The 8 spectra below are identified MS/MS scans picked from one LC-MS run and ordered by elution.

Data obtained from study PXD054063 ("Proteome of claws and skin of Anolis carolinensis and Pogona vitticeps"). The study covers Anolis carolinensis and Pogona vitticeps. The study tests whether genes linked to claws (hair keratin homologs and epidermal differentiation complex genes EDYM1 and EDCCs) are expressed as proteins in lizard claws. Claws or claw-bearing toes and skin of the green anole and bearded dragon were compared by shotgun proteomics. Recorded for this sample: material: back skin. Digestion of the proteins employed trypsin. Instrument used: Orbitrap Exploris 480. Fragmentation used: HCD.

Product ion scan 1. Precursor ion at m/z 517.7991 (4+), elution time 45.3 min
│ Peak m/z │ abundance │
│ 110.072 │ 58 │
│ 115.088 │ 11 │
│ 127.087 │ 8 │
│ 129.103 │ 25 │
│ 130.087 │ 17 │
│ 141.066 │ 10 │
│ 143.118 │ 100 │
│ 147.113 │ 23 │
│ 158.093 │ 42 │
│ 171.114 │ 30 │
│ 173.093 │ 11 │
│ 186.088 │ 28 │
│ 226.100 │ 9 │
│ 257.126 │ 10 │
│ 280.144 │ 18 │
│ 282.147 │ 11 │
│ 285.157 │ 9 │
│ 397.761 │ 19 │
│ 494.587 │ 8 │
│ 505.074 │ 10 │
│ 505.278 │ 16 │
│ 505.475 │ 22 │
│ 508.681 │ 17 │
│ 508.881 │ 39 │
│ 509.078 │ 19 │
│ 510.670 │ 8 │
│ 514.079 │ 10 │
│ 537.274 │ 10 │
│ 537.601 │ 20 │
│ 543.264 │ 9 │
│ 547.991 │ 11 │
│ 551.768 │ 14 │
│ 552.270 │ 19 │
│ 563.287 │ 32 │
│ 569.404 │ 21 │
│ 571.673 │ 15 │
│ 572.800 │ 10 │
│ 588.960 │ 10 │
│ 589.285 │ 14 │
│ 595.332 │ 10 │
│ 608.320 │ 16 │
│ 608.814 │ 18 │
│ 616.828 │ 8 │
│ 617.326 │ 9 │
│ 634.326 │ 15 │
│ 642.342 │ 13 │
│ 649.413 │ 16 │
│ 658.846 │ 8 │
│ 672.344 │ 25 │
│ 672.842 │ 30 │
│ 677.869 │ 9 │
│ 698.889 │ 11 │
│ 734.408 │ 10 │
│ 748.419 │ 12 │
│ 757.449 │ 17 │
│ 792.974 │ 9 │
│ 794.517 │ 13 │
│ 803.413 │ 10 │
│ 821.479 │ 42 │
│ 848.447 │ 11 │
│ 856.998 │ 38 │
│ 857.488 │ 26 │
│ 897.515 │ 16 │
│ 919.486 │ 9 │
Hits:
1) AVNAAGASEPRLHPQPILVK: 99%
Modified residues: none; Organism: Pogona vitticeps; Measured neutral mass: 2067.167 Da
Peak labels: y_1 = 147.113, y_5 = 569.404, y_7 = 794.517, y_7²⁺ = 397.761, y_11²⁺ = 649.413, y_13²⁺ = 757.449, y_14²⁺ = 792.974, y_15²⁺ = 821.479, y_15³⁺ = 547.991, y_16²⁺ = 856.998, y_16³⁺ = 571.673, b_2 = 171.114, b_3 = 285.157, y_1-H2O = 129.103, y_1-NH3 = 130.087, a_2 = 143.118, internal NAA = 257.126, immonium H = 110.072

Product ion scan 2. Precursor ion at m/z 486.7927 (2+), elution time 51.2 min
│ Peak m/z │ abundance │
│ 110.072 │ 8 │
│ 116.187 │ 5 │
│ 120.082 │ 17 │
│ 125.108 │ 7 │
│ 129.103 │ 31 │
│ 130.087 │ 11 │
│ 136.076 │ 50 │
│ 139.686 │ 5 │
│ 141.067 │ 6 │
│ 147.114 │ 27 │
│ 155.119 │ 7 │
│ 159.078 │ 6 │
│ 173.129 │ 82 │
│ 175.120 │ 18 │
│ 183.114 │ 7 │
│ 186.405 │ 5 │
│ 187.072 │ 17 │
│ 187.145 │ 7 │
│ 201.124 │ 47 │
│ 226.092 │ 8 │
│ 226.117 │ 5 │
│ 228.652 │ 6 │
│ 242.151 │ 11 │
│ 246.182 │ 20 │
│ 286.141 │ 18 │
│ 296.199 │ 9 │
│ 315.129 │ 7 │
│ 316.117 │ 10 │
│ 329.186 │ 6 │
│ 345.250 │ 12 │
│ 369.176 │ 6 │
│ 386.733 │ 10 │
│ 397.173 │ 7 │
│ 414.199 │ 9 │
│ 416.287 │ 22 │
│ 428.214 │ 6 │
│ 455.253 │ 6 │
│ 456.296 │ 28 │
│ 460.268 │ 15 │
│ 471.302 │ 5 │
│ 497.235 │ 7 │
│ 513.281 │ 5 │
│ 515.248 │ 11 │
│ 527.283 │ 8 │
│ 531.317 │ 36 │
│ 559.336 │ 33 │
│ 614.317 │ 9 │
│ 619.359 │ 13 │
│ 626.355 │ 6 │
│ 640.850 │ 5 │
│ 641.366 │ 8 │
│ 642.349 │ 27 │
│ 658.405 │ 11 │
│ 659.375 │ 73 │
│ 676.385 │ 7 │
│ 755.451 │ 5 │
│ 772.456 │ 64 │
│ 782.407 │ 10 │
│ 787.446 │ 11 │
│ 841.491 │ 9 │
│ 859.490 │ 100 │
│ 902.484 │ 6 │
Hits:
1) LSLQDAVVK: 99%
Modified residues: none; Organism: Pogona vitticeps; Measured neutral mass: 971.571 Da
Peak labels: y_1 = 147.114, y_2 = 246.182, y_3 = 345.250, y_4 = 416.287, y_5 = 531.317, y_6 = 659.375, y_7 = 772.456, y_7²⁺ = 386.733, y_8 = 859.490, b_2 = 201.124, y_1-H2O = 129.103, y_1-NH3 = 130.087, y_6-H2O = 641.366, y_6-NH3 = 642.349, y_8-H2O = 841.491, b_2-H2O = 183.114, b_3-H2O = 296.199, a_2 = 173.129, internal DA-CO = 159.078, internal DA = 187.072, internal LQ = 242.151, internal DAV = 286.141, internal QDA = 315.129, internal SLQ = 329.186, internal QDAV = 414.199, internal LQDA = 428.214

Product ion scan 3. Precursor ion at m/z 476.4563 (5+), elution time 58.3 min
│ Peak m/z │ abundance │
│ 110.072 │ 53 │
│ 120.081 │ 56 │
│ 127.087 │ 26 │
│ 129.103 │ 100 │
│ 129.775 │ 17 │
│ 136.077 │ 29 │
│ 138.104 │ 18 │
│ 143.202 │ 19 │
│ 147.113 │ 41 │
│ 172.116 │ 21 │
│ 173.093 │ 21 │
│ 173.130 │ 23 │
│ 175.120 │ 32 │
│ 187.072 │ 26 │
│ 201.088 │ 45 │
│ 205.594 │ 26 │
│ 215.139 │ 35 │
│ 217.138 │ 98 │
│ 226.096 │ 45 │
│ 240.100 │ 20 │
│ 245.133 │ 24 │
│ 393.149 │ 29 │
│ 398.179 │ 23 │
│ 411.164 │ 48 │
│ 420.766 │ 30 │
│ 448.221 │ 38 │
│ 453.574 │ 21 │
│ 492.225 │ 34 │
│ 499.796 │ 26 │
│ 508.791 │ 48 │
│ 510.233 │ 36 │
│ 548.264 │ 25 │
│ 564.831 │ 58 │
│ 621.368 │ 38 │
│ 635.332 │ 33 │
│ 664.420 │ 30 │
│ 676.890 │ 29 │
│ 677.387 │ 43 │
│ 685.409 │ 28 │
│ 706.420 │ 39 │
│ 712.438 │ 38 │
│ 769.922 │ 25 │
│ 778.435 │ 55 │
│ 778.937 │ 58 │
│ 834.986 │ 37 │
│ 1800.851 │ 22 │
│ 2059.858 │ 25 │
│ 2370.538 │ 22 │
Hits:
1) HADSVAELGEQIDNLQRVKQK: 90%
Modified residues: none; Measured neutral mass: 2377.245 Da
Peak labels: y_1 = 147.113, y_9²⁺ = 564.831, y_10²⁺ = 621.368, y_11²⁺ = 685.409, y_13²⁺ = 778.435, b_4 = 411.164, b_5 = 510.233, y_1-H2O = 129.103, y_11-NH3²⁺ = 676.890, y_13-NH3²⁺ = 769.922, b_4-H2O = 393.149, b_5-H2O = 492.225, immonium H = 110.072, y_11-NH3²⁺ isotope = 677.387, y_13²⁺ isotope = 778.937

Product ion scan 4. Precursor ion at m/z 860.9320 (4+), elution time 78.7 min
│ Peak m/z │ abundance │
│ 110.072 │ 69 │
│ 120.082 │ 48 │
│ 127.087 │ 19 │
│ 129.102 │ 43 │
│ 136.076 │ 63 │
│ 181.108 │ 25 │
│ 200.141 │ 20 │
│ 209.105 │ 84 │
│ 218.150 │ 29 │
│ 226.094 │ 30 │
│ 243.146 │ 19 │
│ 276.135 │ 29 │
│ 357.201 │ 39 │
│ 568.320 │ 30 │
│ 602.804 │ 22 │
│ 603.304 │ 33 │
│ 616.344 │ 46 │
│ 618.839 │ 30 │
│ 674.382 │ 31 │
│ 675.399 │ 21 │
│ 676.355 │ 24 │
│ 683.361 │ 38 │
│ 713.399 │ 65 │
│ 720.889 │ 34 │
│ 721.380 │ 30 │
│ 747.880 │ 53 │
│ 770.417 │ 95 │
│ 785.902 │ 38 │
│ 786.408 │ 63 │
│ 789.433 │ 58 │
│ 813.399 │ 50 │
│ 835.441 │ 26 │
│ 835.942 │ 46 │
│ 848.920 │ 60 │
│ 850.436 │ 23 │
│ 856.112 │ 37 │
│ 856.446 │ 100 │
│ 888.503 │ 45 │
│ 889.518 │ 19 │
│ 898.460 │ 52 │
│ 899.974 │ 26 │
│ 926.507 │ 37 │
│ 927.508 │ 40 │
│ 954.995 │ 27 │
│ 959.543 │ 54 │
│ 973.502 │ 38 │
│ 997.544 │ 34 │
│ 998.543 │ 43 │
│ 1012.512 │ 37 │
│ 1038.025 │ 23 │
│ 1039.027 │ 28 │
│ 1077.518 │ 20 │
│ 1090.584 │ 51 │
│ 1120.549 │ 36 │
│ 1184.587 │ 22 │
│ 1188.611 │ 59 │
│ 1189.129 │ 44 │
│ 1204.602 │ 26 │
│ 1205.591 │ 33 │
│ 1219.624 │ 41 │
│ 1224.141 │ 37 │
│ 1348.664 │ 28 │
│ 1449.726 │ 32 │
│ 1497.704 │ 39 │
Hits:
1) FRVTGLTEGNEYEFQVMAENKAGVGPPSGISR: 90%
Modified residues: none; Organism: Pogona vitticeps; Measured neutral mass: 3439.699 Da
Peak labels: y_6 = 616.344, y_7 = 713.399, y_7²⁺ = 357.201, y_8 = 770.417, y_10 = 926.507, y_11 = 997.544, y_16²⁺ = 785.902, y_17²⁺ = 835.441, b_11 = 1204.602, b_11²⁺ = 602.804, y_14-NH3²⁺ = 676.355, immonium F = 120.082, immonium Y = 136.076, y_16²⁺ isotope = 786.408, y_17²⁺ isotope = 835.942, y_10 isotope = 927.508

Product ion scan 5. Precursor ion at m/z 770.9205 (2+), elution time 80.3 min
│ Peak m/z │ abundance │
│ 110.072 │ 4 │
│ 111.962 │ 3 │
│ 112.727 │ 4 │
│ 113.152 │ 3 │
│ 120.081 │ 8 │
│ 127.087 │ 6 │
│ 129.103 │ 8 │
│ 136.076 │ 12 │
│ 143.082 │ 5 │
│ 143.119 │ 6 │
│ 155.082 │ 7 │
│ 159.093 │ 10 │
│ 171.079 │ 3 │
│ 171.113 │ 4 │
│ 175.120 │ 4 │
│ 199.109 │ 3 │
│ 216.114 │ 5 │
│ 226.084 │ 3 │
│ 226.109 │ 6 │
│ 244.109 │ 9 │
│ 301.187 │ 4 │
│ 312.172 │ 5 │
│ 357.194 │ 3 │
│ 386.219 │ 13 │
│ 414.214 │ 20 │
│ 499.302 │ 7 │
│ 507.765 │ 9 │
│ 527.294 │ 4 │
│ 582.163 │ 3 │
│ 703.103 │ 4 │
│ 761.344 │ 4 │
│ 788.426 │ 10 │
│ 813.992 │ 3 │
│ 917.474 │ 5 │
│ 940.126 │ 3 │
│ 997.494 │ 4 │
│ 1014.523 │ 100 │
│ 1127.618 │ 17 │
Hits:
1) GIGWIPEGSLEVQR: 90%
Modified residues: none; Organism: Pogona vitticeps; Measured neutral mass: 1539.826 Da
Peak labels: y_1 = 175.120, y_7 = 788.426, y_8 = 917.474, y_9 = 1014.523, y_9²⁺ = 507.765, y_10 = 1127.618, b_2 = 171.113, b_4 = 414.214, b_5 = 527.294, y_9-NH3 = 997.494, a_2 = 143.119, a_4 = 386.219, a_5 = 499.302, internal GW-CO = 216.114, internal GW = 244.109, internal IGW = 357.194, immonium W = 159.093

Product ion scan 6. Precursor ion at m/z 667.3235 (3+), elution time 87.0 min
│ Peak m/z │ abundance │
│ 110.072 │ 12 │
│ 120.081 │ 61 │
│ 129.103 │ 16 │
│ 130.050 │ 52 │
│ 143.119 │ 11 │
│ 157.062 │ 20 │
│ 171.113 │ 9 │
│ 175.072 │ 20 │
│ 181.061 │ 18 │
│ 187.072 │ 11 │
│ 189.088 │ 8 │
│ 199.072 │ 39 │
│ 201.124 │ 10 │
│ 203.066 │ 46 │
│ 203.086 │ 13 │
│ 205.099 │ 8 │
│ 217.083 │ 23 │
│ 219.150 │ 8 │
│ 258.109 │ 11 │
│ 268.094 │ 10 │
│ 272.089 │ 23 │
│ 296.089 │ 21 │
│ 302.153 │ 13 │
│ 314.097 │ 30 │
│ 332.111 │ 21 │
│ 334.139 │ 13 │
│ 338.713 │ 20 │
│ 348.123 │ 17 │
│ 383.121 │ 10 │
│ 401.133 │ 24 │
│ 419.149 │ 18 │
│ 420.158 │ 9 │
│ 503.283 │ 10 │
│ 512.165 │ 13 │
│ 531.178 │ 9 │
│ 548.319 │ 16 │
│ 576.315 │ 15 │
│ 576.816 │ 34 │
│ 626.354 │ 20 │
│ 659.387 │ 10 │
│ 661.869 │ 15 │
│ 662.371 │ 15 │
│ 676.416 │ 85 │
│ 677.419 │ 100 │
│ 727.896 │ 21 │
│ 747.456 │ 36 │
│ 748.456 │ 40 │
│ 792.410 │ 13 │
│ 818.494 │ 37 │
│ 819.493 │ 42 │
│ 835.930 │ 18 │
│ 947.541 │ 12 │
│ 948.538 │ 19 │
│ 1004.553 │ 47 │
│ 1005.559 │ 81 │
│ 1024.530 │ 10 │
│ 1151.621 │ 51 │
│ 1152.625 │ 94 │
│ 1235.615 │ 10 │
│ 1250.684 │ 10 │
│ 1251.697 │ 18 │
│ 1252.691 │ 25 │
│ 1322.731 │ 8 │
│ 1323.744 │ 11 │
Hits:
1) [+42.0106]-SSDSEMAVFGEAAPYLRK: 99%
Modified residues: acetylation on the N-terminus; Organism: Pogona vitticeps; Measured neutral mass: 1998.949 Da
Peak labels: y_5 = 676.416, y_5²⁺ = 338.713, y_6 = 747.456, y_7 = 818.494, y_8 = 947.541, y_9 = 1004.553, y_10 = 1151.621, y_10²⁺ = 576.315, y_11 = 1250.684, b_1 = 130.050, b_2 = 217.083, b_3 = 332.111, b_4 = 419.149, y_1-H2O = 129.103, y_5-NH3 = 659.387, b_2-H2O = 199.072, b_3-H2O = 314.097, b_4-H2O = 401.133, a_2 = 189.088, internal GEA = 258.109, internal MAV = 302.153, internal FGE = 334.139, internal SEM = 348.123, immonium F = 120.081

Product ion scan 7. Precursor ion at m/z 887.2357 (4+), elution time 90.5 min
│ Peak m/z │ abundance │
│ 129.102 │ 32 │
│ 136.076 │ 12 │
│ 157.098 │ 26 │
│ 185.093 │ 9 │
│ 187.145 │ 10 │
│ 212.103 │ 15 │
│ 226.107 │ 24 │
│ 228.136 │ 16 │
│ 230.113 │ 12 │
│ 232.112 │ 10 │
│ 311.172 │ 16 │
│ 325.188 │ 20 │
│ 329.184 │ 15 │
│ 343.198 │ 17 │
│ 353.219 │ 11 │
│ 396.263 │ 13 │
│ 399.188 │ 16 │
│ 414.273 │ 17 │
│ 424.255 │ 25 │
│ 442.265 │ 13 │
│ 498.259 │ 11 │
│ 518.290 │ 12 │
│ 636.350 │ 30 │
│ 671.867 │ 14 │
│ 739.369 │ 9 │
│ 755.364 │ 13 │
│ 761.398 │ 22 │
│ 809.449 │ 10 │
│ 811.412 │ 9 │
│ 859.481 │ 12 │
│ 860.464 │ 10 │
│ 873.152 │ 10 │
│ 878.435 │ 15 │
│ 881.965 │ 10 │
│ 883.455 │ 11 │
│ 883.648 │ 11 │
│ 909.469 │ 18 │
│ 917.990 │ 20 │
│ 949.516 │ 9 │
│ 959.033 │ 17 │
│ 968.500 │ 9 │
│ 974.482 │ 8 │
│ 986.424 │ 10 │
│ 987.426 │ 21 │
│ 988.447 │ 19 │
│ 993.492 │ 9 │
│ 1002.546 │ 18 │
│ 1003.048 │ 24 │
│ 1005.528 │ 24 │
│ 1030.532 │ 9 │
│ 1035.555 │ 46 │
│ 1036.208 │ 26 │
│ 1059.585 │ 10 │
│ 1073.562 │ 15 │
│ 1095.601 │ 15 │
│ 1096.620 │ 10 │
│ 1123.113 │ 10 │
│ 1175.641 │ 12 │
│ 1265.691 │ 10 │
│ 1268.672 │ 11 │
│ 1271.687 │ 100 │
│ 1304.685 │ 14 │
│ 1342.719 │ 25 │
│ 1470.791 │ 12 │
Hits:
1) VGATLPSVDVAADVKLPEAEIQAPSVELEVGEKGK: 90%
Modified residues: none; Organism: Pogona vitticeps; Measured neutral mass: 3544.914 Da
Peak labels: y_5 = 518.290, y_8 = 859.481, y_12 = 1271.687, y_12²⁺ = 636.350, y_13 = 1342.719, y_13²⁺ = 671.867, y_14 = 1470.791, y_19²⁺ = 1005.528, y_22²⁺ = 1175.641, y_24²⁺ = 1268.672, y_30³⁺ = 1035.555, b_2 = 157.098, b_3 = 228.136, b_4 = 329.184, b_5 = 442.265, y_17-H2O²⁺ = 883.455, b_4-H2O = 311.172, b_5-H2O = 424.255, a_2 = 129.102, a_5 = 414.273, internal PS = 185.093, internal GAT-H2O = 212.103, internal GAT = 230.113, internal DVK = 343.198, internal PSVD = 399.188, internal PSVDV = 498.259

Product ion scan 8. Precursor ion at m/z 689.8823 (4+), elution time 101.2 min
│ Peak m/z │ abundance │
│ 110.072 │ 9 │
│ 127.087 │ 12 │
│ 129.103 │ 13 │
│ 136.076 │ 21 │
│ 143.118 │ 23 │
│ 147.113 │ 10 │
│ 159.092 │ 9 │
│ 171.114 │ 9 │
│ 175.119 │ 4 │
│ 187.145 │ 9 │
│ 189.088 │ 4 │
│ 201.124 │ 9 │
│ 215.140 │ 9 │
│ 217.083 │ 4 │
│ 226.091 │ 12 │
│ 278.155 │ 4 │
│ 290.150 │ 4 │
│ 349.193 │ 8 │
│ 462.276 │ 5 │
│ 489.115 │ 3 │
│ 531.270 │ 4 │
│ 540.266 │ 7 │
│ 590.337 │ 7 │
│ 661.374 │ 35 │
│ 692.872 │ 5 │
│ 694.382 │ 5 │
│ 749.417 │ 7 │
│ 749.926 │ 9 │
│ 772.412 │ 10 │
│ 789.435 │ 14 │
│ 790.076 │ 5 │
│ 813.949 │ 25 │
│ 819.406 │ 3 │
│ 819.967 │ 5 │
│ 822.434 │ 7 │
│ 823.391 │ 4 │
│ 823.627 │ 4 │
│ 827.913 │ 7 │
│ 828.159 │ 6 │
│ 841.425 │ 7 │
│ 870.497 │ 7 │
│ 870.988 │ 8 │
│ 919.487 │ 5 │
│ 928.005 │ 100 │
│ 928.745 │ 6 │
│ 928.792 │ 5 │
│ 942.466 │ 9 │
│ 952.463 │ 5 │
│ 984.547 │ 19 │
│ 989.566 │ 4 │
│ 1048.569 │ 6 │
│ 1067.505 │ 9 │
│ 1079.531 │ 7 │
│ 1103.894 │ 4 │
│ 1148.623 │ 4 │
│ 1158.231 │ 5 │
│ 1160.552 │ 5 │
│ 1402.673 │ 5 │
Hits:
1) SEITELRRTLQGLELDLQAQLAMK: 99%
Modified residues: none; Organism: Pogona vitticeps; Measured neutral mass: 2755.500 Da
Peak labels: y_1 = 147.113, y_2 = 278.155, y_3 = 349.193, y_4 = 462.276, y_5 = 590.337, y_6 = 661.374, y_7 = 789.435, b_2 = 217.083, b_14²⁺ = 813.949, b_15²⁺ = 870.497, b_16²⁺ = 928.005, b_17²⁺ = 984.547, b_18²⁺ = 1048.569, y_1-H2O = 129.103, y_7-NH3 = 772.412, b_16-NH3²⁺ = 919.487, a_2 = 189.088, internal GL-CO = 143.118, internal GL = 171.114, internal IT-CO = 187.145, internal IT = 215.140